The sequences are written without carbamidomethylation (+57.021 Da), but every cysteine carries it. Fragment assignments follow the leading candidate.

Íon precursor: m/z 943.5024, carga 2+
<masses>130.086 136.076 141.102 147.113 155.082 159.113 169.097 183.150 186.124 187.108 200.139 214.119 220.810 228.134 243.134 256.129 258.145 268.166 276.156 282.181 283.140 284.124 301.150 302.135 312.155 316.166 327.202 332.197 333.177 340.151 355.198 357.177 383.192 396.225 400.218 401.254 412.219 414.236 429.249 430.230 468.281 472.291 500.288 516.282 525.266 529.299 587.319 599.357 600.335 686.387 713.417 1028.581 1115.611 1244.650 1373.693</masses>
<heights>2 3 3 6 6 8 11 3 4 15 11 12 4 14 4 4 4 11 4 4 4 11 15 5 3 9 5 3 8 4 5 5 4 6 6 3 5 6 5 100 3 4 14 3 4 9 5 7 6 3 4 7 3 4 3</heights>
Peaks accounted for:
ion	m/z
y4	430.230
int. SVN	301.150
b2	187.108
int. NL	228.134
int. PAFLA	500.288
int. VN	214.119
int. NL-CO	200.139
int. PGE	284.124
b2-H2O	169.097
b3-H2O	268.166
y5	529.299
int. PAF	316.166
a2	159.113
y3	333.177
y10	1028.581
int. PAFLAV	599.357
b4	400.218
y6	600.335
int. PG	155.082
int. SVNL	414.236
y1	147.113
int. NLE	357.177
int. PAFL	429.249
int. VNL	327.202
y4-H2O	412.219
y2-H2O	258.145
int. SVN-H2O	283.140
y2	276.156
y12	1244.650
b4-NH3	383.192
int. LE	243.134
y7	713.417
int. VN-CO	186.124
int. SPA	256.129
y11	1115.611
y13	1373.693
int. AFL	332.197
y1-NH3	130.086
Best match: VSVNLEESPAFLAVPGEK
Estimated probability: 0.95
Formula: C85H136N20O28
Share of listed intensity explained: 85%
Protein: Alpha-2-macroglobulin (A2M, F6RI47)
Protein positions: 827-844
Neutral mass: 1884.990 Da
Order not fixed by the main ion series: V1-S2, V3-N4, P9-F11

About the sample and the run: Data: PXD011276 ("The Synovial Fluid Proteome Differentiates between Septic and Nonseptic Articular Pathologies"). Source organism: Equus caballus. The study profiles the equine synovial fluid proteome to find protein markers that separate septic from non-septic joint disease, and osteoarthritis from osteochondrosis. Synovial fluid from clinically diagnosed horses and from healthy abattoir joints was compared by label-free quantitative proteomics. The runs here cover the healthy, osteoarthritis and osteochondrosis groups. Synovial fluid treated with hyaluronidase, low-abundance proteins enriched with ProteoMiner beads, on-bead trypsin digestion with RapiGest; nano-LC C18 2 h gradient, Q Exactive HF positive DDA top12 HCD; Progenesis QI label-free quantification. Digestion was done with trypsin.